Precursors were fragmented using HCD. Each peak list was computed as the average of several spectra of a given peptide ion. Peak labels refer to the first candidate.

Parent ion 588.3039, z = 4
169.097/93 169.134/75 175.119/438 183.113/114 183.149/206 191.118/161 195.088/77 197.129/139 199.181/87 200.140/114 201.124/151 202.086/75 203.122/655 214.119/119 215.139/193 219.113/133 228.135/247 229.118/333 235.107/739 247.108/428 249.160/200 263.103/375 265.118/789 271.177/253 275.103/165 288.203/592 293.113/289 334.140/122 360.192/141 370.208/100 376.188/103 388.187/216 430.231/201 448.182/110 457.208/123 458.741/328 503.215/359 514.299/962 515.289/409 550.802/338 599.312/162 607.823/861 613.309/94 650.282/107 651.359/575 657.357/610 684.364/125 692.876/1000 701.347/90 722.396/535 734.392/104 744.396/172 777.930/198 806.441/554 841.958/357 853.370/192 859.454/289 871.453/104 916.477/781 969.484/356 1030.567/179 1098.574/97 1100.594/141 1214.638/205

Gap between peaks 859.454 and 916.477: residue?
A gap of 57.023 fits glycine (G), residue mass 57.021.

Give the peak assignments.
175.119,y1
191.118,int(FA-CO)
195.088,int(GH)
201.124,int(ID-CO)
214.119,int(VN)
219.113,int(FA)
228.135,int(GGI)
229.118,int(ID)
235.107,int(DF-CO)
263.103,int(DF)
265.118,a2
271.177,y2-NH3
275.103,b2-H2O
288.203,y2
293.113,b2
334.140,int(DFA)
376.188,int(IDF)
388.187,b3-H2O
430.231,y7++
458.741,y8++
503.215,b4-H2O
514.299,y4
550.802,y10++
599.312,y11-NH3++
607.823,y11++
650.282,b5-H2O
651.359,y5
657.357,y12++
684.364,y13-NH3++
692.876,y13++
722.396,y6
777.930,y15++
806.441,y16++
841.958,y17++
853.370,b8
859.454,y7
916.477,y8
1100.594,y10
1214.638,y11

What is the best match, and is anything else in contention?
EYIDFAGGIAVNALGHAHPELR
Chance of being right: 99%

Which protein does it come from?
Succinylornithine transaminase (astC, P77581), residues 40 to 61.